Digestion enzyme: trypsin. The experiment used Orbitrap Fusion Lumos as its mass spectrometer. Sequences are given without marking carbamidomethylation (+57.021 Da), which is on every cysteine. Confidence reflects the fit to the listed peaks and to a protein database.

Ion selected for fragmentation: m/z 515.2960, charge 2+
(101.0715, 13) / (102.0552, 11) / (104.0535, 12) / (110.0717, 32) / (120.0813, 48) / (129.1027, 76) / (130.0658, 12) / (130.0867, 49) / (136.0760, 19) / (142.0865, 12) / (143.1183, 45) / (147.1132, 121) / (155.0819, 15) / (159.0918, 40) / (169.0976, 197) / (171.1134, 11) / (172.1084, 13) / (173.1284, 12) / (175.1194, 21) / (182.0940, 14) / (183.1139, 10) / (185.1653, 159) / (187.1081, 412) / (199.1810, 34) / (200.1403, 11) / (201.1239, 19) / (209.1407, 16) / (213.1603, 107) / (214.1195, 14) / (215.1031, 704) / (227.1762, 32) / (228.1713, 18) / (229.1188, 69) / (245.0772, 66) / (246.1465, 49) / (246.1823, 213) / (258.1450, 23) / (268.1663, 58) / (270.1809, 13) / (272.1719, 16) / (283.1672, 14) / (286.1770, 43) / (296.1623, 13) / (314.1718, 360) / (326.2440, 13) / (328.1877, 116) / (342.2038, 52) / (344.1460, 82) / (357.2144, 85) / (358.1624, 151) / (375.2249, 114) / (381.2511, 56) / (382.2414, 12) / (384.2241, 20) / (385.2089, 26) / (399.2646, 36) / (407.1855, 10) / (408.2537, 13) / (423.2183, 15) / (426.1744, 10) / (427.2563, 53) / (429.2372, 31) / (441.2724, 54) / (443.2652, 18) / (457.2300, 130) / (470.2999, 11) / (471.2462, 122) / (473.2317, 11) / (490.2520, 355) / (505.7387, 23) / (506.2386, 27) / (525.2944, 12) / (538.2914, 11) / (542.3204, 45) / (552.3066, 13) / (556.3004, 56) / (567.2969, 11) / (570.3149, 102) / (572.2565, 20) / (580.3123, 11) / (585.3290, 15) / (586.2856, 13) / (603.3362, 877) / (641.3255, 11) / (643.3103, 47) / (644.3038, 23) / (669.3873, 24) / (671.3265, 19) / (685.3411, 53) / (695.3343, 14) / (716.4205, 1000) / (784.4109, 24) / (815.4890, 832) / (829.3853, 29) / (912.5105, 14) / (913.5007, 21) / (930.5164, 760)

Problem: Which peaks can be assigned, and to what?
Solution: y1+ 147.1132, y2+ 246.1823, y3+ 375.2249, y4+ 490.2520, y5+ 603.3362, y6+ 716.4205, y7+ 815.4890, y8+ 930.5164, b2+ 215.1031, b3+ 314.1718, b4+ 427.2563, b7+ 784.4109, y1-H2O+ 129.1027, y1-NH3+ 130.0867, y2-H2O+ 228.1713, y3-H2O+ 357.2144, y5-H2O+ 585.3290, y8-H2O+ 912.5105, b3-H2O+ 296.1623, a2+ 187.1081, a3+ 286.1770, a4+ 399.2646, int VL-CO 185.1653, int LI-CO 199.1810, int ID-CO 201.1239, int VL 213.1603, int LI 227.1762, int ID 229.1188, int DE 245.0772, int VLI 326.2440, int DVL 328.1877, int LID 342.2038, int DEV 344.1460, int IDE 358.1624, int DVLI 441.2724, int IDEV 457.2300, int LIDE 471.2462, Imm-E 102.0552

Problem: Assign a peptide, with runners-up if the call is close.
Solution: VDVLIDEVK
Estimated probability: 99%

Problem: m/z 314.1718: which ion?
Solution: Ion: b3+. m/z: 314.1718. Corresponds to the first 3 residues (VDV), charge 1+.

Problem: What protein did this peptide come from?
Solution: GTPase (VC_A0048, Q9KNB7), residues 91 to 99.

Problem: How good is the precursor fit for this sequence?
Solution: The deviation from the calculated m/z of 515.2950 is +2.0 ppm.

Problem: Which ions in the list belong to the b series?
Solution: b2, b3, b4 and b7.